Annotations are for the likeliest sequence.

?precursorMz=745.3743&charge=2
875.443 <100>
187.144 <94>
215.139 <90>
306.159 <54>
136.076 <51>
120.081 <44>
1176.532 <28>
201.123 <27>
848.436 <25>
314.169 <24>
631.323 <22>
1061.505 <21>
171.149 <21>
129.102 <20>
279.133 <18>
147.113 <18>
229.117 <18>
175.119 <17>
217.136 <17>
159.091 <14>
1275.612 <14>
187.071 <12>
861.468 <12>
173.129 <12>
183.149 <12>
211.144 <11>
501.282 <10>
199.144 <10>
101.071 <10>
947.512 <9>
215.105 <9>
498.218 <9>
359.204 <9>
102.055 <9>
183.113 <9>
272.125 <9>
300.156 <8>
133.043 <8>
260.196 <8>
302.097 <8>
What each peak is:
m/z 102.055: immonium E
m/z 120.081: immonium F
m/z 175.119: y1
m/z 183.149: internal PL-CO
m/z 187.071: internal GE
m/z 187.144: a2
m/z 201.123: internal LD-CO
m/z 211.144: internal PL
m/z 215.105: internal VD
m/z 215.139: b2
m/z 229.117: internal LD
m/z 272.125: internal VDG
m/z 302.097: internal DGE
m/z 306.159: y2
m/z 631.323: y5
m/z 875.443: y7
m/z 1061.505: y9
m/z 1176.532: y10
m/z 1275.612: y11
Peptide call: TLVDGEPFPLDMR
Posterior probability: 0.99
PTMs: none; Molecular formula: C66H104N16O21S; Theoretical neutral mass: 1488.7283 Da; Share of listed intensity explained: 65%; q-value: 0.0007

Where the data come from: This sample is of Arabidopsis thaliana origin. Sample conditions: material: anthers; time: flower stage 12-15; genotype: QQS overexpression (35S:QQS-Flag); extract: anti-FLAG immunoprecipitation. The proteins underwent trypsin digestion. Acquired on LTQ with HCD.